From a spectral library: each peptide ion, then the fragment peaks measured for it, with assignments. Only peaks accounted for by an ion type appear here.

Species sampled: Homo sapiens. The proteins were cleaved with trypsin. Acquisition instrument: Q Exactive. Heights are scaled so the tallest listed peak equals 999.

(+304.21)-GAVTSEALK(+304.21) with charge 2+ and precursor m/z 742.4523
{305.214, 389} (tag ion), {405.276, 246} (a2), {433.273, 541} (b2), {451.319, 999} (y1), {532.341, 548} (b3),
{564.399, 282} (y2), {635.438, 388} (y3), {849.464, 613} (b6), {920.501, 752} (b7)
Confidence in the match: fairly high

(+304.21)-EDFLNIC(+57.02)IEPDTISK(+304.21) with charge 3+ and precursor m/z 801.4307
{296.122, 126} (int. PDT-H2O), {314.134, 106} (int. PDT), {403.165, 107} (int. C(+57.02)IE), {434.255, 24} (b1), {451.317, 199} (y1),
{482.785, 13} (y6++), {514.249, 14} (int. PDTIS), {516.245, 12} (int. IC(+57.02)IE), {538.351, 766} (y2), {549.282, 77} (b2),
{651.435, 127} (y3), {696.352, 280} (b3), {752.483, 153} (y4), {809.437, 318} (b4), {867.509, 84} (y5),
{923.479, 709} (b5), {946.553, 36} (y6-H2O), {964.563, 999} (y6), {1008.567, 35} (a6), {1036.563, 596} (b6),
{1075.593, 59} (y7-H2O), {1093.606, 149} (y7), {1196.594, 214} (b7), {1206.688, 84} (y8), {1309.677, 147} (b8),
{1438.718, 543} (b9)
Confidence in the match: high

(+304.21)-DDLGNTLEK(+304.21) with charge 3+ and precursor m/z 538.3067
{420.245, 42} (b1), {451.319, 635} (y1), {535.272, 300} (b2), {562.352, 186} (y2-H2O), {580.362, 999} (y2),
{648.353, 388} (b3), {693.447, 216} (y3), {705.373, 442} (b4), {819.416, 435} (b5), {902.454, 290} (b6-H2O),
{920.463, 310} (b6)
Confidence in the match: high

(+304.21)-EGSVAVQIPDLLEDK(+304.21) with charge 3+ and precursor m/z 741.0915
{451.321, 264} (y1), {566.345, 288} (y2), {677.376, 174} (b4), {695.386, 269} (y3), {748.413, 999} (b5),
{847.482, 287} (b6), {975.540, 666} (b7), {1088.624, 433} (b8), {1133.633, 805} (y7)
Confidence in the match: high